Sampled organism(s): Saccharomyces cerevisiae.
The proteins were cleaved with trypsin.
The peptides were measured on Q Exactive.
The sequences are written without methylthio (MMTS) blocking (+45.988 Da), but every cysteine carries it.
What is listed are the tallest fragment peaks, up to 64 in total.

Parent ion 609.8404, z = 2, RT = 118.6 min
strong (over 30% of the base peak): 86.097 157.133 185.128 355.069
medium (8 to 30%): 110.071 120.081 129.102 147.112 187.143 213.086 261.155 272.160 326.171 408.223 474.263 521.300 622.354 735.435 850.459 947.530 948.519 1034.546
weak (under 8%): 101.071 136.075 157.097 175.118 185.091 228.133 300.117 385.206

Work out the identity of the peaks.
L/I immonium at 86.097, F immonium at 120.081, y1-H2O+ at 129.102, y1+ at 147.112, internal SP-CO at 157.097, a2+ at 157.133, internal SP at 185.091, b2+ at 185.128, internal PD at 213.086, y2+ at 261.155, b3+ at 272.160, internal SPD at 300.117, internal PDI at 326.171, y3+ at 408.223, y8++ at 474.263, y5+ at 622.354, y6+ at 735.435, y7+ at 850.459, y9+ at 1034.546

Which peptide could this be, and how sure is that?
AISPDITLFNK 0.99

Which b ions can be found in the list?
b2 and b3.

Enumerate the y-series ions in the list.
y1, y2, y3, y5, y6, y7, y8 and y9.